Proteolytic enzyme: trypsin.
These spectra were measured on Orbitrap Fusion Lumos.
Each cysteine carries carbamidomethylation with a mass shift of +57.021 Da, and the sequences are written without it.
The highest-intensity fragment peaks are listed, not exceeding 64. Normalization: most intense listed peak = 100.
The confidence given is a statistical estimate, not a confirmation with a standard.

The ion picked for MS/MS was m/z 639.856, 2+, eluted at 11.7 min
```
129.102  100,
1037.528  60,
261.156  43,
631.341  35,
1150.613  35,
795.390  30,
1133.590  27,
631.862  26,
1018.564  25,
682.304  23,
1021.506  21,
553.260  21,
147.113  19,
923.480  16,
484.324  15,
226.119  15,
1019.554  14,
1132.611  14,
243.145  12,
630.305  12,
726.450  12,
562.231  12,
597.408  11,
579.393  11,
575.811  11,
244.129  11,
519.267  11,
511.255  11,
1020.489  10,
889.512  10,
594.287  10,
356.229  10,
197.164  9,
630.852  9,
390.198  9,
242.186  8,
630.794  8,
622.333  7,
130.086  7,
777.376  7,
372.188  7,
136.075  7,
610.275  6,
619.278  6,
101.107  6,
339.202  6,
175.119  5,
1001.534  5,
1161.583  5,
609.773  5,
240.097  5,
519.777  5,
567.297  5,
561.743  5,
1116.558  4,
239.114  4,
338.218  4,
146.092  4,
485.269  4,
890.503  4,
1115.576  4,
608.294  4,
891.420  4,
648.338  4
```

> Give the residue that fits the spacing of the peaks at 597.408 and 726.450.
Observed difference: 129.042. Matching residue: glutamate (E). Residue mass: 129.043.

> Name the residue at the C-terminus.
Lysine, symbol K.

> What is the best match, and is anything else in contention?
KINKIEYENK - confident

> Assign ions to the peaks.
129.102 y1-H2O, 1037.528 y8, 261.156 y2, 631.341 precursor-NH3^2, 1150.613 y9, 795.390 y6, 1133.590 y9-NH3, 1018.564 b8, 682.304 y5, 553.260 y4, 147.113 y1, 923.480 y7, 484.324 b4, 1132.611 b9, 243.145 y2-H2O, 726.450 b6, 597.408 b5, 579.393 b5-H2O, 575.811 y9^2, 244.129 y2-NH3, 519.267 y8^2, 1020.489 y8-NH3, 889.512 b7, 356.229 b3, 630.852 precursor-H2O^2, 390.198 y3, 242.186 b2, 130.086 y1-NH3, 777.376 y6-H2O, 372.188 y3-H2O, 136.075 Y immonium, 101.107 a1, 339.202 b3-NH3, 1001.534 b8-NH3, 567.297 y9-NH3^2, 338.218 b3-H2O, 485.269 internal NKIE, 1115.576 b9-NH3

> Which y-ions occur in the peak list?
y1, y2, y3, y4, y5, y6, y7, y8 and y9.

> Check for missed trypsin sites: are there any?
2: after K1 and K4.